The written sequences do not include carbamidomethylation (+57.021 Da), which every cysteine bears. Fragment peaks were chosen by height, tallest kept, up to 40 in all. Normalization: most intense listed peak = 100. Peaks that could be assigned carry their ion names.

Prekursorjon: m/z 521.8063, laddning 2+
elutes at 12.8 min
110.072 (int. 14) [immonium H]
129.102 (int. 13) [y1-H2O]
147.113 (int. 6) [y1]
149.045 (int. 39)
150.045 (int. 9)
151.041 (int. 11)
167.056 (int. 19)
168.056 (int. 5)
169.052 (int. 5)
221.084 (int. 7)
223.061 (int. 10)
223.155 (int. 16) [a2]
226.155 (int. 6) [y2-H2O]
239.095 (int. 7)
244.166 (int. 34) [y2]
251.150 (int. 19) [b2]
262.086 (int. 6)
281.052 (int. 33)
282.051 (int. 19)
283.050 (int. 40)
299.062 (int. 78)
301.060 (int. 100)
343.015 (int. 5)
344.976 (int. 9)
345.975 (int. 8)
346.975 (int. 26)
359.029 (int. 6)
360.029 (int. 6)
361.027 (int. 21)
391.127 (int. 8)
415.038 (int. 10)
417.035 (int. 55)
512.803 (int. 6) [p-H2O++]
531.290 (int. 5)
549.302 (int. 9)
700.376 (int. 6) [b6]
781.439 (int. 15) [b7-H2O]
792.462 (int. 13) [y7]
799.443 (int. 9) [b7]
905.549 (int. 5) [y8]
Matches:
1) HLTGYKVPK: secure
Modified residues: none
Precursor mass error: +0.9 ppm
Bonds covered: 5 of 8
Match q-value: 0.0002
Protein's organism: Vibrio cholerae
Neutral mass: 1041.598 Da

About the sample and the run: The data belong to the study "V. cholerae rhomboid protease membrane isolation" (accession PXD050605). Sampled organism(s): Vibrio cholerae O1 biovar El Tor str. N16961. Sample conditions: strain: N16961; material: membrane fraction; fraction: gel band 10. The digest was prepared with trypsin. Spectra were acquired on Orbitrap Fusion Lumos.